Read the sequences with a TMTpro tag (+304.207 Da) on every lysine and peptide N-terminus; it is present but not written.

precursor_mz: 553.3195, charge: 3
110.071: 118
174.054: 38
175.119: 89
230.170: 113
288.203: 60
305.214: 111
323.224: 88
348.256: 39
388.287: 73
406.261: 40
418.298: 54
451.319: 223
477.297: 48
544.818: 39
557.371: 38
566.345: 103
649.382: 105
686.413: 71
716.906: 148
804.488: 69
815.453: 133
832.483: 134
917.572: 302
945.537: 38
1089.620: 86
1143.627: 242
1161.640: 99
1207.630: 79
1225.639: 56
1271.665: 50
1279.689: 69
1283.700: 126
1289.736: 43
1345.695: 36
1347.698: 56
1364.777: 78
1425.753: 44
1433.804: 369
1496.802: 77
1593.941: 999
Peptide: LREEIM(ox)DK (very strong, 99%)
Modified residues: oxidation on M6 | Error: +0.0 ppm | Explained intensity: 28% | Cleavages seen: 4 of 7 | From protein: Periplakin (Ppl, Q9R269) | Position in protein: 1249-1256 | Protein's organism: Mus musculus | Neutral mass: 1656.937 Da
Annotated peaks: intact tag = 305.214 | b1 = 418.298 | y1 = 451.319 | b2-17 = 557.371 | y2 = 566.345 | y3-64 = 649.382 | b3-17 = 686.413 | a4 = 804.488 | b4-17 = 815.453 | b4 = 832.483 | b7-64 = 1143.627 | b7 = 1207.630

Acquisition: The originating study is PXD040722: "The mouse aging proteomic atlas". Organism: Mus musculus. The sample: strain: C57BL/6J; genotype: wild type; mixed in run: ages 6, 15, 24 and 30 months. The digestion used trypsin. The spectra were recorded on Orbitrap Fusion Lumos.